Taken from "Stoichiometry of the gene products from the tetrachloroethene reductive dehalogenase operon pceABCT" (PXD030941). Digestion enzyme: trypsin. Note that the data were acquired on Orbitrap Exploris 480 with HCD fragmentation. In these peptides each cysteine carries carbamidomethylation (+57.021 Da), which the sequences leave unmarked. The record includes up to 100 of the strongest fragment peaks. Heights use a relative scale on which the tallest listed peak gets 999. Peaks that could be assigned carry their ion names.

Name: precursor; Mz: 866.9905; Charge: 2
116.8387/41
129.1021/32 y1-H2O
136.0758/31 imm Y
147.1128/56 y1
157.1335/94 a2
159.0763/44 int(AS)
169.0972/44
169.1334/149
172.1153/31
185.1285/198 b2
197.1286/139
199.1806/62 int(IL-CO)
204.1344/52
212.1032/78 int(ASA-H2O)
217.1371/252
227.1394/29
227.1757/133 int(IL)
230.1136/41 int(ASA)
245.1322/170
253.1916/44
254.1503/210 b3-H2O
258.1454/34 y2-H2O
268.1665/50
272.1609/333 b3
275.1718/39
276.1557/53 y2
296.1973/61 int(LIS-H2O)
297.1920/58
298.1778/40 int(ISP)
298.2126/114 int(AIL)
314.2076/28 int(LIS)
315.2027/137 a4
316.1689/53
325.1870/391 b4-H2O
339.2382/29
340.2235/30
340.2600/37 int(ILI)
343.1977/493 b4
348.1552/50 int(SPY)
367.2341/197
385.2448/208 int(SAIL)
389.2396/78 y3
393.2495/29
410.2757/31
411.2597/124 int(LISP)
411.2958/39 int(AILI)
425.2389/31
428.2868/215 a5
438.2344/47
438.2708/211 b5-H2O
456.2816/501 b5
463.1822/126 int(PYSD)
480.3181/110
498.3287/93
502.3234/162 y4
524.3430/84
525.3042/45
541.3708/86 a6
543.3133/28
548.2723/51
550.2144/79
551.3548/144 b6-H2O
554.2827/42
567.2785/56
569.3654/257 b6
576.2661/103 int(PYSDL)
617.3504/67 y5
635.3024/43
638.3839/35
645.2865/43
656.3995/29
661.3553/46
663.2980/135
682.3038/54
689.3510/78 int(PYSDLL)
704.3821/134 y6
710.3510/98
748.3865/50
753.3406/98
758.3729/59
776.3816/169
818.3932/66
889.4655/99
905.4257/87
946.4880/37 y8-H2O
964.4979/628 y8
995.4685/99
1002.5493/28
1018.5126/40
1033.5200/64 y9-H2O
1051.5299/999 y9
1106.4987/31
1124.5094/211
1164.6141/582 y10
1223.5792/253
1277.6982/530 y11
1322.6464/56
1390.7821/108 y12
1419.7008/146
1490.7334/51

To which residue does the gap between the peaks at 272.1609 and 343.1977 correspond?
The observed gap, 71.0368, agrees with the residue mass of alanine (A), 71.0371.

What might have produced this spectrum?
LASAILISPYSDLLEK - firm
Further peaks fit a co-eluting peptide: MIAPVVEELADEYAGK/2 at m/z 867.93, with y2 204.1344 | b2 245.1322 | y3 275.1718 | b3 316.1689 | y4 438.2344 | y5 567.2785 | y6 682.3038 | y7 753.3406 | y9 995.4685 | y10 1124.5094 | y11 1223.5792 | y12 1322.6464 | y13 1419.7008 | y14 1490.7334